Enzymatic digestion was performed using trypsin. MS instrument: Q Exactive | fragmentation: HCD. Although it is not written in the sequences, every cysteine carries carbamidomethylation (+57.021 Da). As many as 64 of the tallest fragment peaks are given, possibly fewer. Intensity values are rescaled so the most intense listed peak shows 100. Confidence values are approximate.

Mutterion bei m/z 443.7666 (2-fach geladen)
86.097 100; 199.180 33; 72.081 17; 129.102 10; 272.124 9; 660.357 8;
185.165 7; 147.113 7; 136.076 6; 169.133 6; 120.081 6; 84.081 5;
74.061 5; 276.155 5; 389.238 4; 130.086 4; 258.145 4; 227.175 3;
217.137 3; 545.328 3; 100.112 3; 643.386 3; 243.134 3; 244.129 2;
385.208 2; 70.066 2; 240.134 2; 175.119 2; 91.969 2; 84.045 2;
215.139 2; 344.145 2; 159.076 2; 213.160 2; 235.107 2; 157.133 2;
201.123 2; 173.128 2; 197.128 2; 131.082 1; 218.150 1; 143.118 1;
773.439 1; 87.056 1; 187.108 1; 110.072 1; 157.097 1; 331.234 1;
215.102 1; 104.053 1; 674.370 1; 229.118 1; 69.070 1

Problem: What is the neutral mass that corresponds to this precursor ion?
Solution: Take the m/z, subtract 1.00728, multiply what remains by 2, and you get 885.519 Da.

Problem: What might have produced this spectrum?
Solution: LIDGVLEK
Reliability: 98%
Not ruled out: -

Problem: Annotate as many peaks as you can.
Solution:
86.10  imm(L/I)
199.18  a2
72.08  imm(V)
129.10  y1-H2O
272.12  int DGV
660.36  y6
185.17  int VL-CO
147.11  y1
84.08  imm(K-NH3)
276.16  y2
389.24  y3
130.09  y1-NH3
258.15  y2-H2O
227.18  b2
545.33  y5
243.13  int LE
385.21  int IDGV
84.05  imm(E-H2O)
215.14  int LE-CO
213.16  int VL
201.12  int ID-CO
773.44  y7
157.10  int GV
229.12  int ID

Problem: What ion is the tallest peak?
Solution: m/z 86.097 = imm(L/I); the immonium ion of leucine or isoleucine.

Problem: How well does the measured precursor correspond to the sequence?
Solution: Computed m/z 443.7658, giving +1.7 ppm error.

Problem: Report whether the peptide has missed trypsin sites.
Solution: No missed sites.

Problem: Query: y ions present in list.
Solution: y1, y2, y3, y5, y6 and y7.